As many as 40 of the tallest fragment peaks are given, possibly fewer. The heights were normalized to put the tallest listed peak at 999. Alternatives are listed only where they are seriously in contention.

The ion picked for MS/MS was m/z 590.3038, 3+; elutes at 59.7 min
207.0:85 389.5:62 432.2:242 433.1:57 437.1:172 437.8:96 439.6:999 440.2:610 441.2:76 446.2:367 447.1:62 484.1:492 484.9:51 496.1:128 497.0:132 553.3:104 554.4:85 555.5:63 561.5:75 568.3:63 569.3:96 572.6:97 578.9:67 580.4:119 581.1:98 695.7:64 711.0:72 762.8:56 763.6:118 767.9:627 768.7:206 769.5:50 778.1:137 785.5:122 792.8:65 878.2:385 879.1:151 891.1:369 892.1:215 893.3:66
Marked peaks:
mz,ion
878.2,y7+
439.6,y7++
496.1,y8++ +L
792.8,y13++
207.0,b4++
778.1,b7+ +HDI
389.5,b7++
891.1,b8+ +L
446.2,b8++
568.3,b10++ +PM[Oxidation]
763.6,b13++ +YNI
437.1,b8-H2O++
879.1,y7+ M+1
892.1,b8+ M+1
Proposed peptide: SPDIHDILPM[Oxidation]YNIPK
Assignment confidence: uncertain, 60%
Alternatives: something else (uncertain, 40%)
Neutral mass: 1767.890 Da

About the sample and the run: The protease here was trypsin. Which fragmentation method? CID. Fragments were measured at unit resolution, so match them within 0.5 m/z.